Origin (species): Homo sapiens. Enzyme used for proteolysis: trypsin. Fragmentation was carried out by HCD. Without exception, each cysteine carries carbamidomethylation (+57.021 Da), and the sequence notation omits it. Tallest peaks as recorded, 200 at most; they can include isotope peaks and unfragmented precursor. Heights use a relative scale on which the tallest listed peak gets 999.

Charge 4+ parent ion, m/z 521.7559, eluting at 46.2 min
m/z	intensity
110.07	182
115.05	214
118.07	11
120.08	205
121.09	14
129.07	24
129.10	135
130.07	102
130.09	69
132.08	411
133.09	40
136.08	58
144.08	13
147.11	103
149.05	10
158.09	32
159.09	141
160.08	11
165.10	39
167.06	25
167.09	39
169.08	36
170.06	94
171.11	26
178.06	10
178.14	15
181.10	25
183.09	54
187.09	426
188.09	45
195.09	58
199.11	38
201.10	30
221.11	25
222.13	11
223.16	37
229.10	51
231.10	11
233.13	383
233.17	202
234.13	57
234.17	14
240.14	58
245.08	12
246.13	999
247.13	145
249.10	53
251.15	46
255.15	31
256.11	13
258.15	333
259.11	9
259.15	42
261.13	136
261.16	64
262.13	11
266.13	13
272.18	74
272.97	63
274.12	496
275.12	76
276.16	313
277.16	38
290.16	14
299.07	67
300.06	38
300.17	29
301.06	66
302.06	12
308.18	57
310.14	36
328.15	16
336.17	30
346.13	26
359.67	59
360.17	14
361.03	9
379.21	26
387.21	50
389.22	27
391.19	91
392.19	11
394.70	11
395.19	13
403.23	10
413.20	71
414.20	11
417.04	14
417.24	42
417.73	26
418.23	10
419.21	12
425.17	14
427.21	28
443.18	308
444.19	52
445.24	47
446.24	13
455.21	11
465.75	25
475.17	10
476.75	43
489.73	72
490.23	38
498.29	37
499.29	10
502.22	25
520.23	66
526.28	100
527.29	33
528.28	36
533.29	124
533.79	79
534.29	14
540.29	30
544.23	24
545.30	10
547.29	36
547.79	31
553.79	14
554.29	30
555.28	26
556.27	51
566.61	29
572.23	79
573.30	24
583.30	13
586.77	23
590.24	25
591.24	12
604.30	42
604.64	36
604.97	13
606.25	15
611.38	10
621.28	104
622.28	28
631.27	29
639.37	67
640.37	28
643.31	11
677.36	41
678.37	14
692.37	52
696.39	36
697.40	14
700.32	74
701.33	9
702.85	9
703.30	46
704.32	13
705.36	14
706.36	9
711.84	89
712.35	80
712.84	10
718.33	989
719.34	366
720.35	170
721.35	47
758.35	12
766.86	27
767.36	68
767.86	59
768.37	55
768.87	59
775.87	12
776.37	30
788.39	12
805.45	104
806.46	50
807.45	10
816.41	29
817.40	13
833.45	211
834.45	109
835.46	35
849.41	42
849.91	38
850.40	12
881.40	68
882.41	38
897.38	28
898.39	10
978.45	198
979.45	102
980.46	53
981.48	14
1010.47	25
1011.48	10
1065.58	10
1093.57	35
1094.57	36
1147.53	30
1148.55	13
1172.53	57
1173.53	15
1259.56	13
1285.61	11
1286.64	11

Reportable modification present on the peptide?
The answer is no.

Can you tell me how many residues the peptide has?
Residue count: 17.

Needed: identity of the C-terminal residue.
K, lysine.

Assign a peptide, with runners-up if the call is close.
SWLFQHIGHPYPTEDEK
Match probability: 0.99

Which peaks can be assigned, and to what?
147.11,y1
276.16,y2
391.19,y3
621.28,y5
718.33,y6
359.67,y6++
881.40,y7
978.45,y8
489.73,y8++
1172.53,y10
586.77,y10++
1285.61,y11
643.31,y11++
711.84,y12++
775.87,y13++
849.41,y14++
566.61,y14+++
604.30,y15+++
274.12,b2
387.21,b3
553.79,b9++
129.10,y1-H2O
130.09,y1-NH3
258.15,y2-H2O
187.09,y3-H2O++
502.22,y4-H2O
700.32,y6-H2O
702.85,y12-H2O++
766.86,y13-H2O++
767.36,y13-NH3++
256.11,b2-H2O
476.75,b8-NH3++
246.13,a2
167.09,int. GH-CO
171.11,int. IG
181.10,int. PT-H2O
195.09,int. GH
199.11,int. PT
223.16,int. HI-CO
231.10,int. TE
233.13,int. PY-CO
233.17,int. LF-CO
245.08,int. ED
251.15,int. HI
261.13,int. PY
261.16,int. LF
266.13,int. QH
272.18,int. WL-CO
300.17,int. WL
308.18,int. HIG
310.14,int. PTE-H2O
328.15,int. PTE
346.13,int. TED
379.21,int. QHI
389.22,int. LFQ
413.20,int. FQH
443.18,int. PTED
445.24,int. HIGH
455.21,int. GHPY
475.17,int. TEDE
526.28,int. LFQH
572.23,int. PTEDE
703.30,int. PYPTED
110.07,imm H
120.08,imm F
136.08,imm Y
159.09,imm W
121.09,imm F isotope
234.13,int. PY-CO isotope
234.17,int. LF-CO isotope
247.13,a2 isotope
259.15,y2-H2O isotope
262.13,int. PY isotope
275.12,b2 isotope
277.16,y2 isotope
360.17,y6++ isotope
392.19,y3 isotope
414.20,int. FQH isotope
444.19,int. PTED isotope
446.24,int. HIGH isotope
490.23,y8++ isotope
527.29,int. LFQH isotope
604.64,y15+++ isotope
604.97,y15+++ 2nd isotope
622.28,y5 isotope
701.33,y6-H2O isotope
712.35,y12++ isotope
719.34,y6 isotope
767.86,y13-NH3++ isotope
849.91,y14++ isotope
882.41,y7 isotope
979.45,y8 isotope
980.46,y8 2nd isotope
1173.53,y10 isotope

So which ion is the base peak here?
The peak at m/z 246.13 is a2: the first 2 residues (SW), charge 1+, minus CO.